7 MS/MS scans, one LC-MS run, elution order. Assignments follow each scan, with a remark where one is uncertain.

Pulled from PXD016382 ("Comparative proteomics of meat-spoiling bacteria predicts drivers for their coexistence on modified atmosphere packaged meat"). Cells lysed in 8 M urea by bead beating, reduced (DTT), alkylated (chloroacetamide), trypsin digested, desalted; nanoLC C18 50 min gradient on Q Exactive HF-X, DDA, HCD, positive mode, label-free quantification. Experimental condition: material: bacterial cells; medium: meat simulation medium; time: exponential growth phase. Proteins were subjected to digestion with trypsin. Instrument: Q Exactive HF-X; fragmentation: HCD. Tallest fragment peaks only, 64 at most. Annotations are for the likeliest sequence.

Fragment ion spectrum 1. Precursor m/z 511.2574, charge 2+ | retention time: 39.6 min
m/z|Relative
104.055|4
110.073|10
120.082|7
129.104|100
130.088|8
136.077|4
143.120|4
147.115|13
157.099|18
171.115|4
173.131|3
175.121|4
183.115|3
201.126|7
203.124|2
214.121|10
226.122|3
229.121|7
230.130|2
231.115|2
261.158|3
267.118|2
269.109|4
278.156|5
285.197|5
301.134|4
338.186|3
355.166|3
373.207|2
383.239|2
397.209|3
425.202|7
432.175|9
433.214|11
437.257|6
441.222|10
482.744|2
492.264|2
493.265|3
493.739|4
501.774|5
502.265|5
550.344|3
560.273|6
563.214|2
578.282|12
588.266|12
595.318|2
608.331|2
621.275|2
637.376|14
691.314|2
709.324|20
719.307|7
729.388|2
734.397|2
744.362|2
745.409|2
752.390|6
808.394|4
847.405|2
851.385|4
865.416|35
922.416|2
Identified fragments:
M immonium: 104.055
H immonium: 110.073
a2+: 129.104
y1-NH3+: 130.088
Y immonium: 136.077
y1+: 147.115
b2+: 157.099
b3+: 214.121
internal MH: 269.109
y2+: 278.156
internal HY: 301.134
y5++: 355.166
internal GVMH: 425.202
internal MHY: 432.175
y7++: 433.214
y3+: 441.222
y8++: 482.744
y4-H2O+: 560.273
internal MHYM: 563.214
y4+: 578.282
y5+: 709.324
b7+: 744.362
y6+: 808.394
y7+: 865.416
Best candidate: GVGVMHYMK (0.99)
PTMs: none | Calculated monoisotopic mass: 1020.4885 Da | Observed mass: 1020.500 Da | Residues the ladder does not order: none

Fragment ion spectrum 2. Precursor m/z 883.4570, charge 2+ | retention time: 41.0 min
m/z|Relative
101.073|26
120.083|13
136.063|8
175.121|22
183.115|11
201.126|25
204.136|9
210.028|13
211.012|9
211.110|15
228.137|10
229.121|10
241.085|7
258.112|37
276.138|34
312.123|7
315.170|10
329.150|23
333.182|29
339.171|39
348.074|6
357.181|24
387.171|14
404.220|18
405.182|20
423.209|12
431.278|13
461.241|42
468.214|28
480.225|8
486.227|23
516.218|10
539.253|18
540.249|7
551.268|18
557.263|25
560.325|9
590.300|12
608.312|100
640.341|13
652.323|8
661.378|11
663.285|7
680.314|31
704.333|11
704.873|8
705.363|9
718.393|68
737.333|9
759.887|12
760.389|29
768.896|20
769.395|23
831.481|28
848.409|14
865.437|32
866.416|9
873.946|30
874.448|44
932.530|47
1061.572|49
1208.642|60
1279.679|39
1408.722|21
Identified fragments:
Q immonium: 101.073
F immonium: 120.083
y1+: 175.121
a2+: 201.126
b2-H2O+: 211.110
internal VQ: 228.137
b2+: 229.121
internal QE: 258.112
internal QEA: 329.150
b3-H2O+: 339.171
b3+: 357.181
y3+: 431.278
b4-H2O+: 468.214
b4+: 486.227
b5-H2O+: 539.253
b5+: 557.263
y4+: 560.325
y11++: 640.341
b6+: 704.333
y6+: 718.393
y13-H2O++: 759.887
y13-NH3++: 760.389
y13++: 768.896
y13++ M+1: 769.395
y7+: 831.481
precursor-H2O++: 873.946
precursor-H2O++ M+1: 874.448
y8+: 932.530
y9+: 1061.572
y10+: 1208.642
y11+: 1279.679
y12+: 1408.722
Best candidate: EVQEAFETLGTEQKR selected as M+1 (0.99)
PTMs: none | Calculated monoisotopic mass: 1763.8690 Da | Observed mass: 1764.899 Da (M+1 peak) | Residues the ladder does not order: E1-V2, G10-T11, Q13-K14

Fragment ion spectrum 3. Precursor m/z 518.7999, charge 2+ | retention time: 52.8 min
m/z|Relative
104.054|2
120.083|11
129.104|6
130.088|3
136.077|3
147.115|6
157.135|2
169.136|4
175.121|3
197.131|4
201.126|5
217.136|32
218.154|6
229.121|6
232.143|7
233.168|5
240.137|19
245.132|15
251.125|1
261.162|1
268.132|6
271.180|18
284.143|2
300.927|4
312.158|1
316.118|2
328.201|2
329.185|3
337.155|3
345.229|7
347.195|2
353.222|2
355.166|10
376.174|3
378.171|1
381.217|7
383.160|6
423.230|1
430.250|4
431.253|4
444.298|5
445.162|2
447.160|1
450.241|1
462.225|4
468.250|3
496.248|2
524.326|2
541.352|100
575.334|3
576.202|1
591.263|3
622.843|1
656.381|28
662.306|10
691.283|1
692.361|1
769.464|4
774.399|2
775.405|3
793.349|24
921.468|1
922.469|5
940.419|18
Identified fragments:
internal PV-CO: 169.136
y1+: 175.121
internal PV: 197.131
internal LD-CO: 201.126
internal LD: 229.121
y2+: 232.143
a3+: 240.137
b3+: 268.132
y5++: 271.180
internal DPV: 312.158
y3-NH3+: 328.201
y3+: 345.229
a4+: 353.222
b4+: 381.217
y4+: 444.298
a5+: 468.250
b5+: 496.248
y5-NH3+: 524.326
y5+: 541.352
y6+: 656.381
y7+: 769.464
Best candidate: D[-18.0106]GLLDPVIGR (0.85)
PTMs: dehydration on D1 | Calculated monoisotopic mass: 1035.5713 Da | Observed mass: 1035.585 Da | Residues the ladder does not order: D1-L3

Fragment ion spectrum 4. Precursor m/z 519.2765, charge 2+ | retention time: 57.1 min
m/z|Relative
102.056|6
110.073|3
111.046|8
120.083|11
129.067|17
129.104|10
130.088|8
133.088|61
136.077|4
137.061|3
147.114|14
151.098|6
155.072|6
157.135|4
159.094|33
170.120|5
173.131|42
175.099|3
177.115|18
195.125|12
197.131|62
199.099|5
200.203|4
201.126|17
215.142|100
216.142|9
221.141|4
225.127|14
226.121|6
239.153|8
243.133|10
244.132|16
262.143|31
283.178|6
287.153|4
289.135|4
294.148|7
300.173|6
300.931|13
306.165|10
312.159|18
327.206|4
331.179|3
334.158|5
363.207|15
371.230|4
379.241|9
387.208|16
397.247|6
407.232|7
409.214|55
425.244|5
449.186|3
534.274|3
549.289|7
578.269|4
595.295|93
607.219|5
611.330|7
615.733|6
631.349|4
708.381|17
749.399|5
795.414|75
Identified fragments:
a1+: 102.056
F immonium: 120.083
y1-H2O+: 129.104
y1-NH3+: 130.088
y1+: 147.114
W immonium: 159.094
internal IS-CO: 173.131
internal IS: 201.126
a2+: 215.142
b2-H2O+: 225.127
y2-H2O+: 244.132
y2+: 262.143
internal LW: 300.173
internal WF-CO: 306.165
b3-H2O+: 312.159
internal WF: 334.158
internal SLW: 387.208
y3+: 409.214
b4-H2O+: 425.244
internal WFS[+27.9949]: 449.186
internal SLWF: 534.274
y4-NH3+: 578.269
y4+: 595.295
b5-H2O+: 611.330
y5+: 708.381
y6+: 795.414
Best candidate: EISLWFS[+27.9949]K (0.90)
PTMs: formylation on S7 | Calculated monoisotopic mass: 1036.5229 Da | Species: Leuconostoc gelidum | Observed mass: 1036.538 Da | Residues the ladder does not order: E1-I2

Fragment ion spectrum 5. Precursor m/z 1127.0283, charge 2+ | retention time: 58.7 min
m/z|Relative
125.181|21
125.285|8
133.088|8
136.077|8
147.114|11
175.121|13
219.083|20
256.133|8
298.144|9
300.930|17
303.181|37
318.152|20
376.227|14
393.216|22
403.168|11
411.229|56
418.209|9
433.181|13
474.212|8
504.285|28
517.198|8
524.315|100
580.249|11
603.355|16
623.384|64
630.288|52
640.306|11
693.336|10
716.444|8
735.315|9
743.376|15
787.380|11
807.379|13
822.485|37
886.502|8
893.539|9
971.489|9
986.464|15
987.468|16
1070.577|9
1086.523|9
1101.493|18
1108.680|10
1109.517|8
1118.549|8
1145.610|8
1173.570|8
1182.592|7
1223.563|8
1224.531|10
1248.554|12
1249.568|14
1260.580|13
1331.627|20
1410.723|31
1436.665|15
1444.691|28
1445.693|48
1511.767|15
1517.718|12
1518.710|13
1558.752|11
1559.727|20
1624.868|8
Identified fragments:
Y immonium: 136.077
y1+: 147.114
b3+: 256.133
y3-H2O+: 393.216
b4+: 403.168
y3+: 411.229
b5+: 474.212
y5+: 640.306
b7+: 735.315
y6+: 787.380
y8+: 971.489
y9+: 1086.523
y10+: 1173.570
y11+: 1260.580
y12+: 1331.627
y13+: 1517.718
y13+ M+1: 1518.710
Best candidate: SPAM[+15.9949]ANFWASSDALFNDTYK selected as M+1 (0.90)
PTMs: oxidation on M4 | Calculated monoisotopic mass: 2250.9892 Da | Species: Leuconostoc gasicomitatum | Observed mass: 2252.042 Da (M+1 peak) | Residues the ladder does not order: S1-A3, N6-F7, A13-L14, N16-D17, T18-Y19

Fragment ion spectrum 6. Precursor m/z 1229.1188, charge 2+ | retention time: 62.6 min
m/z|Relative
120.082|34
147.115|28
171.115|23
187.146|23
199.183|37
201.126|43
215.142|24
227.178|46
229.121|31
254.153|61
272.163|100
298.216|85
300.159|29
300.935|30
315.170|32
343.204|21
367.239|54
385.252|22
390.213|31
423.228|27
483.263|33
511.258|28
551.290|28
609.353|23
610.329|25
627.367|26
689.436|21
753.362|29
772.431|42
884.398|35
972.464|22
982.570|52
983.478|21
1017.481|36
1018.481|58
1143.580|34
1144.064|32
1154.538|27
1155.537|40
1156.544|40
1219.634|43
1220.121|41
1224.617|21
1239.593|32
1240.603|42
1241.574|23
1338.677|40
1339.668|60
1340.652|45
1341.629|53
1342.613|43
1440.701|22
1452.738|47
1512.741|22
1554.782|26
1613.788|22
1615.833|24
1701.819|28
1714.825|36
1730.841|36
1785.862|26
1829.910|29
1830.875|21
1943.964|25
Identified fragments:
F immonium: 120.082
b4+: 315.170
y3+: 390.213
b6-NH3+: 511.258
b7-NH3+: 610.329
y6+: 753.362
y7+: 884.398
y8+: 983.478
y11+: 1239.593
y11+ M+1: 1240.603
y12+: 1338.677
y12+ M+1: 1339.668
y15+: 1701.819
Best candidate: GTGVVNVQFTN[+0.9840]VANAVMTFDSQR selected as M+1 (0.85)
PTMs: deamidation on N11 | Calculated monoisotopic mass: 2455.1802 Da | Observed mass: 2456.223 Da (M+1 peak) | Residues the ladder does not order: G1-V4, V5-Q8, F9-N11, A13-A15, T18-D20, S21-R23

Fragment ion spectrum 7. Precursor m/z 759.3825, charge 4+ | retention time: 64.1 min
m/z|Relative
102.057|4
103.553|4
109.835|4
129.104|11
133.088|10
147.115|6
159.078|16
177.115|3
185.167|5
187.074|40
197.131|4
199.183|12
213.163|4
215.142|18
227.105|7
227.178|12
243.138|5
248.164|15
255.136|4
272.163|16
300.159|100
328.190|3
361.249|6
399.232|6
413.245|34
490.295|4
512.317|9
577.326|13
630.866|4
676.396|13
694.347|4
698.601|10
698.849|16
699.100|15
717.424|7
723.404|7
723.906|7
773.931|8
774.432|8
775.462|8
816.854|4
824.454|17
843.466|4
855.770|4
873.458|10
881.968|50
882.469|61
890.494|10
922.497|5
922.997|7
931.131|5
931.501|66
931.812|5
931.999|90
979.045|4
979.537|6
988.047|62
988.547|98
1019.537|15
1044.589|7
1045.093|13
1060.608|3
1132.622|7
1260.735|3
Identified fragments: no ion series assigned
Best candidate: no confident match
Observed mass: 3033.501 Da